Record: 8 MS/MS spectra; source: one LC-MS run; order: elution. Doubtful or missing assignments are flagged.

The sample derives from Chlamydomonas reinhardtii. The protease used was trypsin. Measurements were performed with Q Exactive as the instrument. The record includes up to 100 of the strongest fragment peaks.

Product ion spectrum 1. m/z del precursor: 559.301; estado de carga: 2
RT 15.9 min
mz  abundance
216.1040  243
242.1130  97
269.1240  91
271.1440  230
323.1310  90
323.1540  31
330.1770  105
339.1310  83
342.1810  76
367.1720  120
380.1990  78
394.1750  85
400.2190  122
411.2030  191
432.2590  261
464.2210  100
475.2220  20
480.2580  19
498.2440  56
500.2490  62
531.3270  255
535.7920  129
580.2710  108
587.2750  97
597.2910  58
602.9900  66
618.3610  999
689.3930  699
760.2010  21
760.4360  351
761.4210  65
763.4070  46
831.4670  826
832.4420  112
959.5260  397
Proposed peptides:
1. SAGAAAASVASVR (high)
Organism: Chlamydomonas reinhardtii; Precursor neutral mass: 1116.587 Da; Order not shown by the fragments: S1-A2, G3-A4, A10-R13
Fragment annotation:
269.1240  b4-H2O
411.2030  b6-H2O
432.2590  y4
480.2580  y11++
500.2490  b7
531.3270  y5
587.2750  b8
618.3610  y6
689.3930  y7
760.4360  y8
831.4670  y9
959.5260  y11

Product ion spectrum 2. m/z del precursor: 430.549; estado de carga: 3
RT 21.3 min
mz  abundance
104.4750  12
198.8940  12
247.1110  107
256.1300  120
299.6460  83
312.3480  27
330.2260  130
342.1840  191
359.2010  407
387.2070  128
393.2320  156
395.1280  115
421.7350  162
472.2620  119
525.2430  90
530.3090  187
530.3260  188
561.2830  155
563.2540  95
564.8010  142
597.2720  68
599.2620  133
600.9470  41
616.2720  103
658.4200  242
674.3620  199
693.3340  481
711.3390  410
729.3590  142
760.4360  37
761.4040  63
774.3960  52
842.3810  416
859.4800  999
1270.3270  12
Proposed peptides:
1. EYVHSIMAPSR (fairly high)
Organism: Chlamydomonas reinhardtii; Precursor neutral mass: 1288.625 Da; Order not shown by the fragments: E1-H4, M7-A8, P9-R11
Fragment annotation:
256.1300  internal-APS
342.1840  y3-NH3
359.2010  y3
561.2830  y5
616.2720  b5
674.3620  y6
711.3390  b6-H2O
729.3590  b6
761.4040  y7
842.3810  b7-H2O

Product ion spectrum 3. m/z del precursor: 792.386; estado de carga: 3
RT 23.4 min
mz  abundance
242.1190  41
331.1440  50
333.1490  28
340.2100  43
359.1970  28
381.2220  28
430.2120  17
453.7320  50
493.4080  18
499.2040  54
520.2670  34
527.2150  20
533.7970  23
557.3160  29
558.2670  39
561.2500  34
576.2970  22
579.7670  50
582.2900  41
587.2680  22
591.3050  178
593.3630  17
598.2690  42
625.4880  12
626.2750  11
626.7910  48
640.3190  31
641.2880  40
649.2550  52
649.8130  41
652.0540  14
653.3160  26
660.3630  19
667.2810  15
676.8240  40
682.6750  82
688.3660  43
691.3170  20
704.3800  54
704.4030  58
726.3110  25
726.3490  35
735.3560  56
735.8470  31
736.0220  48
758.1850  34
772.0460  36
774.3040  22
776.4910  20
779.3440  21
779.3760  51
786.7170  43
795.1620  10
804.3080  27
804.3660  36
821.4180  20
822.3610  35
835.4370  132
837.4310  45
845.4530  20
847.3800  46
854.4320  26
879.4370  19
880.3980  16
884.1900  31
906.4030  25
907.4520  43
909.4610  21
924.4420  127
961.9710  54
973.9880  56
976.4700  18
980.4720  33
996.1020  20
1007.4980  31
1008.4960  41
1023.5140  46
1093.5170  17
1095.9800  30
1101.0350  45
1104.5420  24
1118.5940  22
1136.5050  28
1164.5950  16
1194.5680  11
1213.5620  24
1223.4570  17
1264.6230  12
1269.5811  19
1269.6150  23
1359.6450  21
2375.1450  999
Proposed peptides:
1. AVC(+57.02)VVHNETTTGVTSDIAGC(+57.02)RK (fairly high)
Organism: Chlamydomonas reinhardtii; Precursor neutral mass: 2374.136 Da; Order not shown by the fragments: A1-C3, V5-T10, S15-D16, G19-K22
Fragment annotation:
331.1440  b3
430.2120  b4
453.7320  y8++
520.2670  y4
582.2900  y11++
591.3050  y5
598.2690  b11-NH3++
626.7910  b12-NH3++
704.3800  y6
726.3490  b14-H2O++
735.3560  b14++
786.7170  prec-NH3+++
1007.4980  y9
1093.5170  b10-H2O
1194.5680  b11-H2O
1264.6230  y12
1269.5811  b12
2375.1450  prec

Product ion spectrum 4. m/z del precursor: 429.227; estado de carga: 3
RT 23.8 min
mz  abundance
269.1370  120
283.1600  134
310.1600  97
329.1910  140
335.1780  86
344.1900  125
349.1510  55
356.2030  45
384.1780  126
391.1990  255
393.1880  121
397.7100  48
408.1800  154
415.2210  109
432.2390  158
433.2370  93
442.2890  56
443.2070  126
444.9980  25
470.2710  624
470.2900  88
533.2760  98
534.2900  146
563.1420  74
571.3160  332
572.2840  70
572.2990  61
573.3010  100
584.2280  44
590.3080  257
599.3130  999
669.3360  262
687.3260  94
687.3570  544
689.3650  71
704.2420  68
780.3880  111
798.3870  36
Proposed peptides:
1. REALEPGTAWR (high)
Organism: Chlamydomonas reinhardtii; Precursor neutral mass: 1284.659 Da; Order not shown by the fragments: R1-L4, A9-R11
Fragment annotation:
329.1910  a3
335.1780  y6-H2O++
432.2390  y3
470.2710  b4
533.2760  y4
571.3160  a5
572.2990  y5-H2O
590.3080  y5
599.3130  b5
669.3360  y6-H2O
687.3570  y6
798.3870  y7-H2O

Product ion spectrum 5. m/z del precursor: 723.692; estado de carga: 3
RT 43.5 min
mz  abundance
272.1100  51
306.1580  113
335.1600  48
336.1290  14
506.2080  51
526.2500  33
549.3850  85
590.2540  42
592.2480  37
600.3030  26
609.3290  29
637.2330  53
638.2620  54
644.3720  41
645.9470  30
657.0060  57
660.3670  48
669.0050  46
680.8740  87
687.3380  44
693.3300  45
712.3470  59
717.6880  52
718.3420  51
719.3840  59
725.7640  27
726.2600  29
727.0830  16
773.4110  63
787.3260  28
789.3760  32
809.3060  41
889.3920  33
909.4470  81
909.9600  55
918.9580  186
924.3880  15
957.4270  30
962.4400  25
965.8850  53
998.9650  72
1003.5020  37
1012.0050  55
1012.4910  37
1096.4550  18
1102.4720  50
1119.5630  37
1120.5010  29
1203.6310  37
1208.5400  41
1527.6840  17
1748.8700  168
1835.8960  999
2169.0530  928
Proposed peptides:
1. FWSDTGDLKGTSTEEQLVR (fairly high)
Organism: Chlamydomonas reinhardtii; Precursor neutral mass: 2168.054 Da; Order not shown by the fragments: F1-W2, D4-D7, L8-K9, G10-T13, E15-R19
Fragment annotation:
306.1580  a2
644.3720  y5
680.8740  y12++
717.6880  prec-H2O+++
773.4110  y6
809.3060  b7
909.4470  y17-H2O++
1119.5630  y10
1748.8700  y16
1835.8960  y17
2169.0530  prec

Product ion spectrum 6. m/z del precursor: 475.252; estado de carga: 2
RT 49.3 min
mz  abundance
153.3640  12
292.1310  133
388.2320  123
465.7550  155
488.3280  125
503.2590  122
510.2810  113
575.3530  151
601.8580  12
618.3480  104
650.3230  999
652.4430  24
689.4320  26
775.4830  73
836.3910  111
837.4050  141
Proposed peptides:
1. LWFDNVR (low)
2. IWFDNVR (low)
Mass alone cannot separate the I and L versions.
Precursor neutral mass: 948.489 Da
Fragment annotation (best match):
388.2320  y3
503.2590  y4
650.3230  y5
836.3910  y6

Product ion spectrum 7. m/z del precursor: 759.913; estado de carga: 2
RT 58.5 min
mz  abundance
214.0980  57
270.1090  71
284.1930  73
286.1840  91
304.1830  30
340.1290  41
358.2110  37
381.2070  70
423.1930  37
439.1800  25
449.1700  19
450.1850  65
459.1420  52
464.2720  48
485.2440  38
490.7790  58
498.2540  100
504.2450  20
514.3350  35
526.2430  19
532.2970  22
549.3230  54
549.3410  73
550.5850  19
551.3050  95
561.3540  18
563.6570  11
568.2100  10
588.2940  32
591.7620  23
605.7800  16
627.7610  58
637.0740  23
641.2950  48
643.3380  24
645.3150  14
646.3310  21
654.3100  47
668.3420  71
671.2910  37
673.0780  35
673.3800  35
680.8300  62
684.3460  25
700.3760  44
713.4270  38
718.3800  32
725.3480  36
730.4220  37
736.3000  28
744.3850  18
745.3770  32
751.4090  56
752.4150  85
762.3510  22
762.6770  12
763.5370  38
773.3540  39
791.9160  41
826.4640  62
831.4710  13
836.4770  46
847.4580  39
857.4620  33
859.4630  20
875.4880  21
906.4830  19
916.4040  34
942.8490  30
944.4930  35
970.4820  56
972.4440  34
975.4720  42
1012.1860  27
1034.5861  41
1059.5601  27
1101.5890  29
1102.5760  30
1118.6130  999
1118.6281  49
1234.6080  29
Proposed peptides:
1. LATDPFLPDAFRR (fairly high)
Organism: Chlamydomonas reinhardtii; Precursor neutral mass: 1517.811 Da; Order not shown by the fragments: L1-D4, P8-D9, A10-R13
Fragment annotation:
358.2110  internal-PFL
381.2070  y6++
498.2540  b5
532.2970  y4-NH3
549.3230  y4
551.3050  y9-NH3++
645.3150  b6
646.3310  y5-H2O
744.3850  y6-NH3
857.4620  y7-NH3
970.4820  b9
1101.5890  y9-NH3
1118.6130  y9

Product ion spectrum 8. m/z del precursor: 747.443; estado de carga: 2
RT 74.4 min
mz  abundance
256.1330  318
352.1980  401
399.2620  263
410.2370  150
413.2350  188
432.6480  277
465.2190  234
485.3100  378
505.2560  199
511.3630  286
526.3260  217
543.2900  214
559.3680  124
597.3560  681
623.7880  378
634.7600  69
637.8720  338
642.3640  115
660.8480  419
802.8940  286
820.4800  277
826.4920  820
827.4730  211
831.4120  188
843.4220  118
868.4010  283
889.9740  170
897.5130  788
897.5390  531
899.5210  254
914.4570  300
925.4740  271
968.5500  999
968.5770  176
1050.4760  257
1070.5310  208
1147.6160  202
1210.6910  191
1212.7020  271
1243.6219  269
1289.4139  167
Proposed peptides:
1. ALVELAAPMLAGLPK (fairly high)
Organism: Chlamydomonas reinhardtii; Precursor neutral mass: 1492.871 Da; Order not shown by the fragments: A1-V3, P8-L10, A11-K15
Fragment annotation:
413.2350  b4
485.3100  y5
526.3260  b5
597.3560  b6
826.4920  y8
897.5130  y9
968.5500  y10
1210.6910  y12